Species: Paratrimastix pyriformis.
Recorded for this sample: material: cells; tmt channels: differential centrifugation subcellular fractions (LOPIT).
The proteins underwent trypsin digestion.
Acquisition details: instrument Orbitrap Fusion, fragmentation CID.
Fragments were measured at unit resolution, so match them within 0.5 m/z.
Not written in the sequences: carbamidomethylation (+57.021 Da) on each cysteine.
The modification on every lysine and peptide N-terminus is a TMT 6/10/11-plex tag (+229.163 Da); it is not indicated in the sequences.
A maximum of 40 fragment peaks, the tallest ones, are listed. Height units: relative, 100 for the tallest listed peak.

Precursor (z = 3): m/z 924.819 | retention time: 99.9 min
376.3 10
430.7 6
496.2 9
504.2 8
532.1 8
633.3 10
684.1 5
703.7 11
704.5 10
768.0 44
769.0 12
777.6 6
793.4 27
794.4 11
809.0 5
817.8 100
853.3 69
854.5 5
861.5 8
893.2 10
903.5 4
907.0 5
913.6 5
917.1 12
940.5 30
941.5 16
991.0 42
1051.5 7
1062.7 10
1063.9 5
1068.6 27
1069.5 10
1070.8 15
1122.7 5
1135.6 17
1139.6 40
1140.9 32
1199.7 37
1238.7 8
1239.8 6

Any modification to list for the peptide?
Negative.

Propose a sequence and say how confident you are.
EHPALTALSQEQVAQFCEQK 99%

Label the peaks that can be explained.
817.8 [b13^2+], 853.3 [b14^2+], 768.0 [b12^2+], 991.0 [b16^2+], 1139.6 [y7], 940.5 [y5], 793.4 [y4], 1068.6 [y6], 941.5 [y5 iso1], 1070.8 [b17^2+], 917.1 [b15^2+], 794.4 [y4 iso1], 633.3 [y3], 1062.7 [b8], 1069.5 [y6 iso1], 376.3 [y1], 496.2 [b2], 1238.7 [y8], 532.1 [b8^2+], 861.5 [b6-NH3], 504.2 [y2], 1051.5 [y6-NH3], 777.6 [b5], 1239.8 [y8 iso1], 684.1 [y9^2+], 1122.7 [y7-NH3], 1063.9 [b8 iso1], 903.5 [y13-H2O^2+]

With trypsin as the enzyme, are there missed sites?
No, none.